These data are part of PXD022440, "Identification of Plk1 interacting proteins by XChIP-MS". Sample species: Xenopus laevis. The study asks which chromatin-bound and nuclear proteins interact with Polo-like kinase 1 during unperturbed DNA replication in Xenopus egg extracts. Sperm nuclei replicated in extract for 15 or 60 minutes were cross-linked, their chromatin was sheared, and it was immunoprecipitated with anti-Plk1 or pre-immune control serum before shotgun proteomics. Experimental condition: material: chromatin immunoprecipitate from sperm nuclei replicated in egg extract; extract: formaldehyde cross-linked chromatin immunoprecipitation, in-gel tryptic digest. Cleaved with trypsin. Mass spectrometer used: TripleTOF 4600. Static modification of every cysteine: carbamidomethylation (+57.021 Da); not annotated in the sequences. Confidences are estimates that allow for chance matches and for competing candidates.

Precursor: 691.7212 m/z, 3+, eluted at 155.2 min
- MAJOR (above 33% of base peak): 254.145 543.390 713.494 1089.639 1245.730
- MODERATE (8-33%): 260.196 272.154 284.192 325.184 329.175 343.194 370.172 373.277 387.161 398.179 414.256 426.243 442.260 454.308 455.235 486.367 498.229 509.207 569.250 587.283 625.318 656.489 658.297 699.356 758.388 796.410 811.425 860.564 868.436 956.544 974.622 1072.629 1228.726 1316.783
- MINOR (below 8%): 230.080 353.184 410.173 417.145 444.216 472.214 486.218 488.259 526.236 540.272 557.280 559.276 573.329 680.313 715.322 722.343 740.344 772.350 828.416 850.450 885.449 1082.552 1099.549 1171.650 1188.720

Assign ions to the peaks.
ion	m/z
y7	713.494
y10	1089.639
y12	1245.730
y5	543.390
y8	860.564
b5	442.260
b4-H2O	325.184
y3	373.277
y13	1316.783
y9	974.622
y2	260.196
b4	343.194
b7-H2O	625.318
y4	486.367
int SNNA	387.161
b10	885.449
y11	1188.720
b12	1099.549
int DN	230.080
b8-NH3	740.344
b9	828.416
y11-NH3	1171.650

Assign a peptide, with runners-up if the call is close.
GITAVSNNAGVDNFGLGLLLK
Posterior probability: 99%

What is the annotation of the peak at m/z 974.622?
Ion: y9. m/z: 974.622. Corresponds to the last 9 residues (NFGLGLLLK), charge 1+.

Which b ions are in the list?
b4, b5, b9, b10 and b12.